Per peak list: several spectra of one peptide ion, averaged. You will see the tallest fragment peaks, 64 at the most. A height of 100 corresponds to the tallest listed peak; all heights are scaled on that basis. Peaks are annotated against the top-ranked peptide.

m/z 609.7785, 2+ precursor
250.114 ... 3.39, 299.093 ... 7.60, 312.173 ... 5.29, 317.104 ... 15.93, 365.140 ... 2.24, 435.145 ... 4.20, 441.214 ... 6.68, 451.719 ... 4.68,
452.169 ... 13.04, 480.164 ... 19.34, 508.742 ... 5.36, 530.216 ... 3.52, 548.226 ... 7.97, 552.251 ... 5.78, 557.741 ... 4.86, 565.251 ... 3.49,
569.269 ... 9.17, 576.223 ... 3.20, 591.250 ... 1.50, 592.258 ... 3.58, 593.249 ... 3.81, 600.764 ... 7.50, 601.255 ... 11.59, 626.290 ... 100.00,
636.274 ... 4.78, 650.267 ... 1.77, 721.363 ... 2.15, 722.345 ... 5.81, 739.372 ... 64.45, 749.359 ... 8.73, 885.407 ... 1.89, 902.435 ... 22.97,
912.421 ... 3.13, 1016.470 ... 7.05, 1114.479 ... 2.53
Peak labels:
| m/z | ion |
|---|---|
| 312.17 | y2+ +HR |
| 441.21 | y3+ +E |
| 569.27 | y4+ +Q |
| 626.29 | y5+ +G |
| 739.37 | y6+ +I |
| 902.44 | y7+ +Y |
| 451.72 | y7++ |
| 1016.47 | y8+ +N |
| 508.74 | y8++ |
| 552.25 | y9++ +S |
| 317.10 | b3+ +DSN |
| 480.16 | b4+ +Y |
| 593.25 | b5+ +I |
| 650.27 | b6+ +G |
| 721.36 | y6-H2O+ |
| 722.35 | y6-NH3+ |
| 885.41 | y7-NH3+ |
| 299.09 | b3-H2O+ |
| 576.22 | b5-NH3+ |
| 452.17 | a4+ |
| 565.25 | a5+ |
| 600.76 | prec-H2O++ |
| 601.26 | prec-NH3++ |
| 365.14 | internal SNY |
Leading candidate: DSNYIGQEHR
P(correct): 0.99
PTMs: none
Chemical formula: C50H75N17O19
Calculated mass: 1217.5425 Da
Backbone bonds with an ion: 8 of 9

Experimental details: Source organism: Zea mays. Ion dissociation was performed by CID.